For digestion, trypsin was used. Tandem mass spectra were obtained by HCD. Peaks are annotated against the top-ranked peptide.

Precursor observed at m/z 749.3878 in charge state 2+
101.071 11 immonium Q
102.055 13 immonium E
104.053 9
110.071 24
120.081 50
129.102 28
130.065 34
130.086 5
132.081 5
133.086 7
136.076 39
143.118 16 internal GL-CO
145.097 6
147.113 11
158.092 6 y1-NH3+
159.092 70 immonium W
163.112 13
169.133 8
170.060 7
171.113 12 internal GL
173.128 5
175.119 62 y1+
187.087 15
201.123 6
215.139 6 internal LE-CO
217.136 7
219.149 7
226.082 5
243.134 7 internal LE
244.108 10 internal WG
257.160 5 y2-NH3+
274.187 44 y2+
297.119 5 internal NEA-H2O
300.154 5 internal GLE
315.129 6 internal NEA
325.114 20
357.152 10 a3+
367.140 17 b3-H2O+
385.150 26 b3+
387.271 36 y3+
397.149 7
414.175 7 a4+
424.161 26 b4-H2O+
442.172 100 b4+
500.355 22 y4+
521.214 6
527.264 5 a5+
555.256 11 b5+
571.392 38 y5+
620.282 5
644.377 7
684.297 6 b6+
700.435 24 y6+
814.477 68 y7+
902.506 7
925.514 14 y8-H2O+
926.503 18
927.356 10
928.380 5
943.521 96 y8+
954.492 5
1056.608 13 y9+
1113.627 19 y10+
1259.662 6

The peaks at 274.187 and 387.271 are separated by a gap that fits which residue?
Peak-to-peak difference 113.084; matches leucine or isoleucine (L/I), residue mass 113.084.

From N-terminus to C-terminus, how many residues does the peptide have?
Its length is 13 residues.

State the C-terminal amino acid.
Arginine [R].

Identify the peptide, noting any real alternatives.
{"[Gln->pyro-Glu]-QSWGLENEALIVR": "99%"}

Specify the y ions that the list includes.
y1, y2, y3, y4, y5, y6, y7, y8, y9 and y10.

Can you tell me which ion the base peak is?
mz=442.172; ion=b4+; description=the first 4 residues (QSWG), charge 1+

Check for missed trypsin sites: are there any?
No, none.

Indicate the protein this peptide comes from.
Interleukin-1 receptor-like 1 (IL1RL1, Q01638), residues 23 to 35.